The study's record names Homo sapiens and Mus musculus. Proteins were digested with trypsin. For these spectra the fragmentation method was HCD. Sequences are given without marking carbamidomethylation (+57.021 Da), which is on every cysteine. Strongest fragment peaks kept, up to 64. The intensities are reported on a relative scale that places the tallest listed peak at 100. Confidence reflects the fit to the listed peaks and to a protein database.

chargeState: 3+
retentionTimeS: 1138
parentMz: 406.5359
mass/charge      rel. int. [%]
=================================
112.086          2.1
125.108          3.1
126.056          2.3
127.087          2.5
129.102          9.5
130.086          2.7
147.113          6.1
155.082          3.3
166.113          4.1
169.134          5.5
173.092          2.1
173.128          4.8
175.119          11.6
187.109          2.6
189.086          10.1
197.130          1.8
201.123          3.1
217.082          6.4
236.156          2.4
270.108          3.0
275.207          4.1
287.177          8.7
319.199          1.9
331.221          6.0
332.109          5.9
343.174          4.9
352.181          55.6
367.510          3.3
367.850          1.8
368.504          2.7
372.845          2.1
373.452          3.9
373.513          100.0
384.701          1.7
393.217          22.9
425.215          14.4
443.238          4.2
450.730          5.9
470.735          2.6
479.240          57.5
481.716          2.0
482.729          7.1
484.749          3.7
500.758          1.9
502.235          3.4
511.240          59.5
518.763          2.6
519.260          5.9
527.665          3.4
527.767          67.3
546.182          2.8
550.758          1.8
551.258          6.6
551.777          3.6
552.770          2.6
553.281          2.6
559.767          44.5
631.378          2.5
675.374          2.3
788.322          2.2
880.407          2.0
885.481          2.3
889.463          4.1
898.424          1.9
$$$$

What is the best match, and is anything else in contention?
VPGDM[Oxidation]EIERR [99%]

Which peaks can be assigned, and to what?
y1	175.119
y2	331.221
y2(2+)	166.113
y4(2+)	287.177
y6(2+)	425.215
y7(2+)	482.729
y8(2+)	511.240
y9(2+)	559.767
y9(3+)	373.513
b2	197.130
y3-NH3	443.238
y6-CH4SO(2+)	393.217
y7-CH4SO(2+)	450.730
y8-CH4SO(2+)	479.240
y8-H2O(2+)	502.235
y9-CH4SO(2+)	527.767
y9-H2O(2+)	550.758
y9-NH3(2+)	551.258
a2	169.134
internal PGD	270.108
internal PGDM[Oxidation]E	546.182
imm(R-NH3)	112.086